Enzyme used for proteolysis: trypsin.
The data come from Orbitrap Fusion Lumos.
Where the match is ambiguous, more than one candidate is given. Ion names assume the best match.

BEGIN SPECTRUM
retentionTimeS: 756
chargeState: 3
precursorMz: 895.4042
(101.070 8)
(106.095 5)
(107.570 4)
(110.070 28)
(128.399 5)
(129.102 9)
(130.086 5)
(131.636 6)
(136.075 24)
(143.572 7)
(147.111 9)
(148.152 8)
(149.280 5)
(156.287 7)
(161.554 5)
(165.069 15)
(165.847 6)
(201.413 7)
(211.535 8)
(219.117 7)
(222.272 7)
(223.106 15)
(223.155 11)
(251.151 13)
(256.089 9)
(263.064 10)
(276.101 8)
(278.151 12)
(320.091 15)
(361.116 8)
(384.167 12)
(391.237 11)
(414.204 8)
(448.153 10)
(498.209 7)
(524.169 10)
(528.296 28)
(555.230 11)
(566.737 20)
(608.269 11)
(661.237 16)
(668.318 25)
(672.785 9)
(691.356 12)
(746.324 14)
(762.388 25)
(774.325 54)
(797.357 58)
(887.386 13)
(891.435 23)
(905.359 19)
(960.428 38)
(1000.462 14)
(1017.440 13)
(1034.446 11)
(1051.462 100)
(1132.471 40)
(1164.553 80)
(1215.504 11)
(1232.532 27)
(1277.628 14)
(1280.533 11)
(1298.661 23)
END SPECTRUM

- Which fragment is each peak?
  147.111	y1 +K
278.151	y2 +M
391.237	y3 +L
528.296	y4 +H
691.356	y5 +Y
762.388	y6 +A
891.435	y7 +E
1051.462	y8 +C(cam)
1164.553	y9 +I
1277.628	y10 +L
384.167	b3 +M(ox)VH
498.209	b4 +N
555.230	b5 +G
668.318	b6 +I
797.357	b7 +E
960.428	b8 +Y
1017.440	b9 +G
1132.471	b10 +D
566.737	b10²⁺
129.102	y1-H2O
130.086	y1-NH3
1034.446	y8-NH3
1215.504	b11-CH4SO
219.117	a2
223.155	internal HL-CO
251.151	internal HL
276.101	internal M(ox)Q
320.091	internal GDM(ox)
361.116	internal C(cam)EA
101.070	imm. Q
110.070	imm. H
136.075	imm. Y

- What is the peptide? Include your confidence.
  * M(ox)VHNGIEYGDM(ox)QLIC(cam)EAYHLMK (firm)

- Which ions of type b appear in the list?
  b3, b4, b5, b6, b7, b8, b9 and b10.

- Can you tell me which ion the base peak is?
  At m/z 1051.462 the ion is y8, which denotes the last 8 residues (CEAYHLMK), charge 1+.